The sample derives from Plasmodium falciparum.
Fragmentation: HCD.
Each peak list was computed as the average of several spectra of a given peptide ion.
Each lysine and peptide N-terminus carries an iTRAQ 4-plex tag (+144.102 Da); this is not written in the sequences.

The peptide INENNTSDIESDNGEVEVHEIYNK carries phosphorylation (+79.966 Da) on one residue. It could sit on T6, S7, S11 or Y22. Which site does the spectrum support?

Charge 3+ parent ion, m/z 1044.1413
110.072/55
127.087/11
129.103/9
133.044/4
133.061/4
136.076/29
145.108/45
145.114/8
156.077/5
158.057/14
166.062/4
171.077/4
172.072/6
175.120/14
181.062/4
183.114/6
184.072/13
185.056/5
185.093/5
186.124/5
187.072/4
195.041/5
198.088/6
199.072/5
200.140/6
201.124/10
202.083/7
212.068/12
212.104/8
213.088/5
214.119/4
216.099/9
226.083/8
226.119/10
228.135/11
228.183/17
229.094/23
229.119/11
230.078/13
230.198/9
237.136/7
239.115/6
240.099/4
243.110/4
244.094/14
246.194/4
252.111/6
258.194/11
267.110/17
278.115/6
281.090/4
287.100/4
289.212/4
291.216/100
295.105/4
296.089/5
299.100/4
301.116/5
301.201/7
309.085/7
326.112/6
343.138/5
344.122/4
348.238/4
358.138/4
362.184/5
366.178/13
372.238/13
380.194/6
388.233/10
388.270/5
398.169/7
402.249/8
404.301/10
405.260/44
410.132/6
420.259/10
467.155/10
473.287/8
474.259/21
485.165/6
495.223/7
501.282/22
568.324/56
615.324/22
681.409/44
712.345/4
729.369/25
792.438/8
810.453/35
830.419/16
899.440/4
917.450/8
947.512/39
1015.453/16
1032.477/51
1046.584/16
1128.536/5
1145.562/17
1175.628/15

The modified residue is S11: INENNTSDIES[Phospho]DNGEVEVHEIYNK. b7 at 917.450, b8 at 1032.477 and b9 at 1145.562 can be explained by S11 but not by S7. Fits S11, not T6: b6 at 830.419, b8 at 1032.477 and b9 at 1145.562. Agreement with y3 at 568.324, y4 at 681.409 and y6 at 947.512 is found for S11 but not for Y22.

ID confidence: almost certain
Annotated peaks:
y1: 291.216
y2: 405.260
y3: 568.324
y4: 681.409
y5: 810.453
y6: 947.512
y6^2: 474.259
y7: 1046.584
y8: 1175.628
b1: 258.194
b2: 372.238
b3: 501.282
b4: 615.324
b5: 729.369
b6: 830.419
b7: 917.450
b8: 1032.477
b9: 1145.562
y2-NH3: 388.233
y5-H2O: 792.438
b5-NH3: 712.345
b7-H2O: 899.440
b8-NH3: 1015.453
b9-NH3: 1128.536
a1: 230.198
a3: 473.287
int. NG: 172.072
int. GE: 187.072
int. NT-H2O: 198.088
int. DI-CO: 201.124
int. DN-CO: 202.083
int. NT: 216.099
int. NE-H2O: 226.083
int. NN: 229.094
int. DI: 229.119
int. DN: 230.078
int. VH: 237.136
int. HE-CO: 239.115
int. NE: 244.094
int. HE: 267.110
int. YN: 278.115
int. DNG: 287.100
int. NGE: 301.116
int. NEN: 358.138
int. HEI-H2O: 362.184
int. EVH: 366.178
int. HEI: 380.194
int. IES[Phospho]: 410.132
int. EVHE: 495.223
imm H: 110.072
imm Y: 136.076
whole tag: 145.108